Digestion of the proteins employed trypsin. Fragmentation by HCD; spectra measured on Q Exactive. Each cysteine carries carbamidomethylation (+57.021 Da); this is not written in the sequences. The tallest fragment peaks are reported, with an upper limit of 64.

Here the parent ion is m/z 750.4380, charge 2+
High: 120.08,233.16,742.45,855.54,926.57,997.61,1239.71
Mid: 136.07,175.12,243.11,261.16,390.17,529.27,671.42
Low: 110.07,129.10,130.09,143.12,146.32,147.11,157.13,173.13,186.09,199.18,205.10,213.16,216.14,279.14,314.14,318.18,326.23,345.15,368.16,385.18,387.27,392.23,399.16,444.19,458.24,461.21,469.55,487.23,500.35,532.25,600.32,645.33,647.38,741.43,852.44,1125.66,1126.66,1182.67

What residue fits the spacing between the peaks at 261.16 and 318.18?
The separation is 57.02, consistent with glycine (G) at residue mass 57.02.

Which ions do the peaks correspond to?
120.08: Imm-F, 175.12: y1+, 186.09: int(GQ), 205.10: int(FG), 213.16: int(IV), 233.16: a2+, 243.11: int(GGQ), 261.16: b2+, 314.14: int(GGQA), 318.18: b3+, 387.27: y3+, 390.17: int(FGGQ), 500.35: y4+, 645.33: b7+, 671.42: y6+, 741.43: parent-H2O++, 742.45: y7+, 855.54: y8+, 926.57: y9+, 997.61: y10+, 1125.66: y11+, 1126.66: y11+ iso1, 1239.71: y13+

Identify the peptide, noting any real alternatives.
IFGGQAAIAGNIIVR - firm, 99%

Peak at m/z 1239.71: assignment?
The peak at m/z 1239.71 belongs to y13+, i.e. the last 13 residues (GGQAAIAGNIIVR), charge 1+.

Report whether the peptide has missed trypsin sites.
No missed sites.

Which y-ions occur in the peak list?
y1, y3, y4, y6, y7, y8, y9, y10, y11 and y13.